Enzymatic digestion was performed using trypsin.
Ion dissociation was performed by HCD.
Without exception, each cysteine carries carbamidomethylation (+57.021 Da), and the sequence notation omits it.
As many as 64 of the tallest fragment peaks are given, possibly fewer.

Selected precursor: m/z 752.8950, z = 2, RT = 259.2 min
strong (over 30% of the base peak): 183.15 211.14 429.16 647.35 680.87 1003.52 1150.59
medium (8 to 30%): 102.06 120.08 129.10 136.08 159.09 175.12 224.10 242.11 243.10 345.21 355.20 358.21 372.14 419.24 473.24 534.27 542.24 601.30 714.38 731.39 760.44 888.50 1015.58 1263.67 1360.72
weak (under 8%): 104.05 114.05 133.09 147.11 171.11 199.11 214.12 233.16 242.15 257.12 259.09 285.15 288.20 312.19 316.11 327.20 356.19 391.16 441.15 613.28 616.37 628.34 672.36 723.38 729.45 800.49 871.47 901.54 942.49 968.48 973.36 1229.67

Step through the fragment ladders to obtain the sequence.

A precursor at m/z 752.8950 with charge 2+ means a neutral mass of 1503.775 Da.

y series, C-terminal end first, starting from the mass of water plus a proton (19.018):
y1 175.12: +156.10 = R
y2 288.20: +113.08 = L/I
y3 419.24: +131.04 = M
y4 534.27: +115.03 = D
y5 647.35: +113.08 = L/I
y6 760.44: +113.09 = L/I
y7 888.50: +128.06 = Q
y8 1003.52: +115.02 = D
y9 1150.59: +147.07 = F
y10 1263.67: +113.08 = L/I
y11 1360.72: +97.05 = P
Mass difference, last y ion to MH+: 144.06 = a mass that would fit G + S

The b series goes from the N-terminus, and its starting value is a proton (1.007):
b 242.11: +241.10 = a gap (residues unknown)
b 355.20: +113.09 = L/I

Result: [gap 144.06]PLFDQLLDMLR, incomplete where a mass is shown. L stands for leucine or isoleucine, which have the same mass.

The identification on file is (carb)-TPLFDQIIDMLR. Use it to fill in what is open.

- (carb)-T: calculated 144.053, observed 144.06
Peptide mass: 1503.776 Da (calculated).

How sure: 99%
Fragment assignments:
| m/z | ion |
|---|---|
| 175.12 | y1+ +R |
| 288.20 | y2+ +L |
| 419.24 | y3+ +M |
| 534.27 | y4+ +D |
| 647.35 | y5+ +I |
| 760.44 | y6+ +I |
| 888.50 | y7+ +Q |
| 1003.52 | y8+ +D |
| 1150.59 | y9+ +F |
| 1263.67 | y10+ +L |
| 1360.72 | y11+ +P |
| 680.87 | y11++ |
| 242.11 | b2+ +(carb)-TP |
| 355.20 | b3+ +L |
| 871.47 | y7-NH3+ |
| 672.36 | y11-NH3++ |
| 224.10 | b2-H2O+ |
| 214.12 | a2+ |
| 327.20 | a3+ |
| 183.15 | internal PL-CO |
| 211.14 | internal PL |
| 242.15 | internal QI |
| 358.21 | internal PLF |
| 391.16 | internal FDQ |
| 473.24 | internal PLFD |
| 601.30 | internal PLFDQ |
| 714.38 | internal PLFDQI |
| 104.05 | immonium M |
| 120.08 | immonium F |